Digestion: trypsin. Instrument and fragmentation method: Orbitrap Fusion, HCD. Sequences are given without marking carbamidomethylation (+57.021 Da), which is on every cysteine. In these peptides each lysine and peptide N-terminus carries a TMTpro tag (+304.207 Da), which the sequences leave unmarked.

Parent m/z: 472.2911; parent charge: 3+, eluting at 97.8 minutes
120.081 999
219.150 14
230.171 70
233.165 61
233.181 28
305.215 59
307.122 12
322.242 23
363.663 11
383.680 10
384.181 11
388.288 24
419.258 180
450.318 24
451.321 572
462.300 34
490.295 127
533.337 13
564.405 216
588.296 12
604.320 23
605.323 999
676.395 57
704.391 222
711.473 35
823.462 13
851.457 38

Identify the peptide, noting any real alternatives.
NADVFLK [confident, 98%]

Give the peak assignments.
451.32: y1, 564.41: y2, 711.47: y3, 419.26: b1, 490.30: b2, 605.32: b3, 704.39: b4, 851.46: b5, 588.30: b3-NH3, 462.30: a2, 676.40: a4, 823.46: a5, 120.08: Imm-F, 305.22: cleaved tag

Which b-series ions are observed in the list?
b1, b2, b3, b4 and b5.

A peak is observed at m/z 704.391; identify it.
At m/z 704.391: b4, corresponding to the first 4 residues (NADV), charge 1+.

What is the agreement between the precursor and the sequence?
+2.7 ppm, based on a calculated m/z of 472.2898.